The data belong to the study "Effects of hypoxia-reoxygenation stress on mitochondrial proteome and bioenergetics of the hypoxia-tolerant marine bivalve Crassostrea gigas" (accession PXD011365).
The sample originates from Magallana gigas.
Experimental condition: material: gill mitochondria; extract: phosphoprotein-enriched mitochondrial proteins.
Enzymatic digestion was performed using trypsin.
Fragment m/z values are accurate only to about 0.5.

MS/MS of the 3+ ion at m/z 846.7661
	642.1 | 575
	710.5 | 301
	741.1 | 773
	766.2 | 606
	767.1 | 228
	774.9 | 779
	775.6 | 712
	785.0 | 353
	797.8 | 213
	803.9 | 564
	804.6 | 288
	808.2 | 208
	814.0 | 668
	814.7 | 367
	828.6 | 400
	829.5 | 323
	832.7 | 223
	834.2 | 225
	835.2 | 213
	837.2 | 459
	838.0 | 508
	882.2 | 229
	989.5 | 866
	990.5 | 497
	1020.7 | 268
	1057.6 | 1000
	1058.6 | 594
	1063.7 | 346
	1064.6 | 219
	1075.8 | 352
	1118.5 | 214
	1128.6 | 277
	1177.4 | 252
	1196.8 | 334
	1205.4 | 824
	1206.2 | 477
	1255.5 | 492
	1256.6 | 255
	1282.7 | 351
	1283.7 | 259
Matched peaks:
642.1,y12 2+
710.5,y13 2+
741.1,b13 2+
774.9,y14 2+
785.0,y21 3+
797.8,b22 3+ or y22-H2O 3+
803.9,y22 3+
832.7,y15 2+
882.2,y16 2+
989.5,b9
990.5,b9 M+1
1057.6,y10
1058.6,y10 M+1
1063.7,y19 2+
1075.8,b19 2+
1118.5,b10
1205.4,y22 2+
1255.5,b11
1256.6,b11 M+1
1282.7,y12
1283.7,y12 M+1
Top candidate: KGPESFEVDEHPKPQTTLEGLAK isolated at M+1 (65%) or KGPESFEVDEHPKPQ(+0.98)TTLEGLAK (15%)
The extra dalton could be deamidation or an isotope peak.